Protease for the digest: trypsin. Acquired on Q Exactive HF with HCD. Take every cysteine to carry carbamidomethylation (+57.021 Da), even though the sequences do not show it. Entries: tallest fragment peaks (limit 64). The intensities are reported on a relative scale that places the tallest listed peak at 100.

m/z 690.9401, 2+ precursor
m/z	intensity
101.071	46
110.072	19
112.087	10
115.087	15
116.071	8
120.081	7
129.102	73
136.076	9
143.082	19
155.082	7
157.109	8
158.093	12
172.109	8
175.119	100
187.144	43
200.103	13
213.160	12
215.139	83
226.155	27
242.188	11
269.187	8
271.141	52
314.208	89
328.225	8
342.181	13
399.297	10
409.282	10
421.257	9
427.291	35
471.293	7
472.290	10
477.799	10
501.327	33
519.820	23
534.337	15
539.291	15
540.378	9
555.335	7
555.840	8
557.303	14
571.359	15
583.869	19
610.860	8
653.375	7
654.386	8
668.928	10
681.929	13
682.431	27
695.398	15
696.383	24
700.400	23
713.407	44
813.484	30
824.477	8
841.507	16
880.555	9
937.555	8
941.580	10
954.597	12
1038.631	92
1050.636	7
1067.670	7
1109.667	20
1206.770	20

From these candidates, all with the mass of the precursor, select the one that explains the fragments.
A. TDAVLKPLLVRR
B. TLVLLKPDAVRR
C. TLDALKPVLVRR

(B)

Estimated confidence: high
Ion assignments:
mz,ion
112.087,imm(R-NH3)
157.109,y1-H2O+
158.093,y1-NH3+
175.119,y1+
187.144,a2+
213.160,internal-LV
215.139,b2+
226.155,internal-KP
242.188,internal-LK
314.208,b3+
399.297,a4+
409.282,b4-H2O+
421.257,y7++
427.291,b4+
477.799,y8++
501.327,y4+
534.337,y9++
539.291,internal-PDAVR
540.378,b5+
583.869,y10++
681.929,precursor-H2O++
682.431,precursor-NH3++
695.398,y6-H2O+
696.383,y6-NH3+
713.407,y6+
824.477,y7-NH3+
841.507,y7+
880.555,b8+
937.555,y8-NH3+
954.597,y8+
1050.636,b10+
1067.670,y9+
1206.770,b11+